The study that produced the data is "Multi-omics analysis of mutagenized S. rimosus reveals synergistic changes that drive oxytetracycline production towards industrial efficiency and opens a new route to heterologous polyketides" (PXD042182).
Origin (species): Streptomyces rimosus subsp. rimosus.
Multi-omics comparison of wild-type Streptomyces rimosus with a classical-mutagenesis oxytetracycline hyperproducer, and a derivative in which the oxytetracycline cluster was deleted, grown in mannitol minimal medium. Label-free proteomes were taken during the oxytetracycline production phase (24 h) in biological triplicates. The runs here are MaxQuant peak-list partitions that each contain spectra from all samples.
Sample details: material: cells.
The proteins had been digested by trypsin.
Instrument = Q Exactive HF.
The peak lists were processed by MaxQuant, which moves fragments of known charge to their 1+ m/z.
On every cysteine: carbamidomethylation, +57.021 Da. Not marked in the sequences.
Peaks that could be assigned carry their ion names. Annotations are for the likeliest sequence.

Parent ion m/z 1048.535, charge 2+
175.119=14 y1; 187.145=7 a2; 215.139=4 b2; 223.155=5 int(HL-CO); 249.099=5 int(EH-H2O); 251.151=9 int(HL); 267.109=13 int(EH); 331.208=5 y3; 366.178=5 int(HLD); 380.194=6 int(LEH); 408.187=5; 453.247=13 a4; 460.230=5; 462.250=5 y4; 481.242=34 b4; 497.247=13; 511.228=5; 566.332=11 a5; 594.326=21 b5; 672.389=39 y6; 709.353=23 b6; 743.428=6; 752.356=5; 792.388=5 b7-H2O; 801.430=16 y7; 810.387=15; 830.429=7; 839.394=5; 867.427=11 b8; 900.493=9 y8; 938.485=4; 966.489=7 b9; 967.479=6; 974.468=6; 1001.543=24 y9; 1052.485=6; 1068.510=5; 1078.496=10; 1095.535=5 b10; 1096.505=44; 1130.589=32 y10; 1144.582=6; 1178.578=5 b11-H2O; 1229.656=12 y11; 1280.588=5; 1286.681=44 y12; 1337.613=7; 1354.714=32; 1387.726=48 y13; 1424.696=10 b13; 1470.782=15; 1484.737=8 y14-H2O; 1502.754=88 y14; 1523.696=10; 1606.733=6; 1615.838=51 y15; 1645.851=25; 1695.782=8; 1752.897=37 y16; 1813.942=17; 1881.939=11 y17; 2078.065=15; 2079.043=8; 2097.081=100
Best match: TLEHLDTGVETVEPIMGVR, 0.99
Chemical formula: C90H150N24O31S | Bond coverage: 15 of 18 | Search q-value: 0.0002 | Measured neutral mass: 2095.055 Da